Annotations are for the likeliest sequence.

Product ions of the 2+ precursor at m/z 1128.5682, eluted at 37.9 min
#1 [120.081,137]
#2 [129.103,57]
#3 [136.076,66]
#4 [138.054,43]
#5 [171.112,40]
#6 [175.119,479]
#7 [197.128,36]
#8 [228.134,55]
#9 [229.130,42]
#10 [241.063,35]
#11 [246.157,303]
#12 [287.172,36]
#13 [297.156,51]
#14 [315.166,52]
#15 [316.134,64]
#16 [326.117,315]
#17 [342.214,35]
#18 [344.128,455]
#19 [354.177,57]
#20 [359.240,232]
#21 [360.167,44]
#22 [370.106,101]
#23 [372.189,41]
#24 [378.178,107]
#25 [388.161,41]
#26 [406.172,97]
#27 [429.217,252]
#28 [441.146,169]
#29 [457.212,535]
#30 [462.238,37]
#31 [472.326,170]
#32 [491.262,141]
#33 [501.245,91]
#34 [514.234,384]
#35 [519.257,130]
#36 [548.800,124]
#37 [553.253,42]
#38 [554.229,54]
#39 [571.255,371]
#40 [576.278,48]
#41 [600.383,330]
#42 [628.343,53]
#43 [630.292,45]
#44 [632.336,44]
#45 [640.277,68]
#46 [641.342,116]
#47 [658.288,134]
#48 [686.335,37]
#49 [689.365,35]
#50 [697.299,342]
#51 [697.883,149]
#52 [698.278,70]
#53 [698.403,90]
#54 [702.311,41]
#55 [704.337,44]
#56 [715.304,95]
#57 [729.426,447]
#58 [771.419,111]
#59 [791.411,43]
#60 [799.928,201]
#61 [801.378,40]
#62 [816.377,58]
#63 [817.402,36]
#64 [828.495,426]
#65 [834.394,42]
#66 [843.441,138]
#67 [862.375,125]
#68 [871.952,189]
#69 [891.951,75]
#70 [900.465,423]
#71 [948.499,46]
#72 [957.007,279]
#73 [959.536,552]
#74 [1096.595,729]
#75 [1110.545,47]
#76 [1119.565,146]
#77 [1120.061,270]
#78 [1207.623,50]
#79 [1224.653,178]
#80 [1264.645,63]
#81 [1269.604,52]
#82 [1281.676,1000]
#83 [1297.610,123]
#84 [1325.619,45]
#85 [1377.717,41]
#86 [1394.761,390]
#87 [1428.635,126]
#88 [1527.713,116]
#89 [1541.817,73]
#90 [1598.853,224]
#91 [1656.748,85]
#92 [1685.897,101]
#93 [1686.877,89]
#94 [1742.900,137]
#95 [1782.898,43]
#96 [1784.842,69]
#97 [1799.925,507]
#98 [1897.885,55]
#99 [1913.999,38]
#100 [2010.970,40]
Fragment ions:
120.081 immonium F
171.112 internal-IG
175.119 y1
228.134 internal-IGG
229.130 y2-NH3
246.157 y2
315.166 internal-IGGS
316.134 a3
326.117 b3-H2O
342.214 y3-NH3
344.128 b3
359.240 y3
429.217 a4
457.212 b4
472.326 y4
514.234 b5
571.255 b6
600.383 y5
630.292 a7
632.336 y11-H2O 2+
640.277 b7-H2O
641.342 y11 2+
658.288 b7
689.365 y12-NH3 2+
697.299 b8-H2O
697.883 y12 2+
715.304 b8
729.426 y6
771.419 y13 2+
791.411 y14-NH3 2+
799.928 y14 2+
828.495 y7
843.441 y15 2+
862.375 b9
871.952 y16 2+
891.951 y17-NH3 2+
900.465 y17 2+
948.499 y18-NH3 2+
957.007 y18 2+
959.536 y8
1096.595 y9
1119.565 prec-H2O 2+
1120.061 prec-NH3 2+
1207.623 y10-NH3
1224.653 y10
1264.645 y11-NH3
1269.604 a13
1281.676 y11
1297.610 b13
1394.761 y12
1428.635 b14
1527.713 b15
1541.817 y13
1598.853 y14
1656.748 b16
1685.897 y15
1742.900 y16
1782.898 y17-NH3
1799.925 y17
1897.885 b18
2010.970 b19
Rank 1: C(+39.99)TVIGGSGFLGQHMVEQLLAR
Assignment confidence: 70%

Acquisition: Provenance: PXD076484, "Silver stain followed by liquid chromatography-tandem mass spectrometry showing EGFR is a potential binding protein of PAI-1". Organism(s): Homo sapiens. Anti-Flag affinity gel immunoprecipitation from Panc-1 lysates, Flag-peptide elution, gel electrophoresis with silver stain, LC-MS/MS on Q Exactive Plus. Recorded for this sample: strain: Panc-1; material: pancreatic ductal adenocarcinoma cells; treatment: pull-down with bait Flag-PAI-1; extract: anti-Flag immunoprecipitate. enzyme=trypsin. Measured on Q Exactive Plus (HCD).